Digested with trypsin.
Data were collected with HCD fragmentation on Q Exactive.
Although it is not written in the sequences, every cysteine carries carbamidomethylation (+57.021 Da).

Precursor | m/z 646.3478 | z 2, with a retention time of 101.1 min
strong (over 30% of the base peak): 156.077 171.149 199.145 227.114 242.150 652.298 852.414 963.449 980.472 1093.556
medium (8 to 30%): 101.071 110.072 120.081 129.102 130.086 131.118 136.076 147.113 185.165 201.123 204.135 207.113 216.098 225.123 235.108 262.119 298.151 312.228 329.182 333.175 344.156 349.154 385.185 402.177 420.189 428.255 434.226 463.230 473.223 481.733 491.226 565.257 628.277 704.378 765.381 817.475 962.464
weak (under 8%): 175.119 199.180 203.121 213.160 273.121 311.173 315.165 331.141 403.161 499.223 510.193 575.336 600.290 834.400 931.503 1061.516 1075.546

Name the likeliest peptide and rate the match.
VVLQSLSMTEGK (almost certain, 99%)

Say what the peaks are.
101.071 = immonium Q | 129.102 = y1-H2O | 130.086 = y1-NH3 | 147.113 = y1 | 171.149 = a2 | 185.165 = internal VL-CO | 199.145 = b2 | 201.123 = internal SL | 204.135 = y2 | 213.160 = internal VL | 216.098 = internal QS | 242.150 = internal LQ | 311.173 = internal LQS-H2O | 312.228 = b3 | 315.165 = y3-H2O | 329.182 = internal LQS | 333.175 = y3 | 434.226 = y4 | 481.733 = y9-H2O 2+ | 652.298 = y6 | 765.381 = y7 | 834.400 = y8-H2O | 852.414 = y8 | 962.464 = y9-H2O | 963.449 = y9-NH3 | 980.472 = y9 | 1075.546 = y10-H2O | 1093.556 = y10

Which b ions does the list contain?
b2 and b3.

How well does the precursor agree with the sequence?
The error is -3.3 ppm, given a calculated m/z of 646.3499.